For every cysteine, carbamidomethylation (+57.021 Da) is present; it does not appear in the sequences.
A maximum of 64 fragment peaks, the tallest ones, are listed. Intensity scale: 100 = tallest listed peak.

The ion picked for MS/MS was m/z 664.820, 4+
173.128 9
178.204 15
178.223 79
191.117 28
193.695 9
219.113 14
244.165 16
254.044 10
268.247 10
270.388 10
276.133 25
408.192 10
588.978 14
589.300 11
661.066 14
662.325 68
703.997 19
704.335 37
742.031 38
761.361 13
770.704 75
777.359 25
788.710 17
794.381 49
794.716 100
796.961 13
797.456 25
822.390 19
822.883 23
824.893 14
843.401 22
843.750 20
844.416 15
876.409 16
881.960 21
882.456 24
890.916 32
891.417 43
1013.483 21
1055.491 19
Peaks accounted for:
  794.716 y19+++ isotope
  770.704 y18+++
  662.325 y5
  794.381 y19+++
  891.417 b15++ isotope
  704.335 y16+++ isotope
  890.916 b15++
  276.133 b3
  777.359 y6
  843.401 y20+++
  1013.483 y8
  1055.491 y16++
  703.997 y16+++
  822.390 b14++
  876.409 y7
Best candidate: GAFASLSELHCDK[GG]LHVDPENFR
Probability correct: 90%
Modified residues: a diglycine remnant of ubiquitin on K13; Calculated mass: 2655.2500 Da; Intensity explained: 55%; Bonds covered: 8 of 21; Protein: Hemoglobin fetal subunit beta (P02081); Location: 82-103; Protein's organism: Bos taurus; Precursor neutral mass: 2655.251 Da; Stretches of unproven order: G1-A2, S5-L6, S7-L14, P18-R22

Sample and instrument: Sample species: Homo sapiens. Experimental condition: strain: HEK293T; material: cells; genotype: mysterin RING finger mutant (H4014N) overexpression; extract: K-ε-GG ubiquitin remnant peptide enrichment. Proteolysis was carried out with trypsin. Fragmentation was carried out by HCD, with Orbitrap Fusion Lumos as the instrument.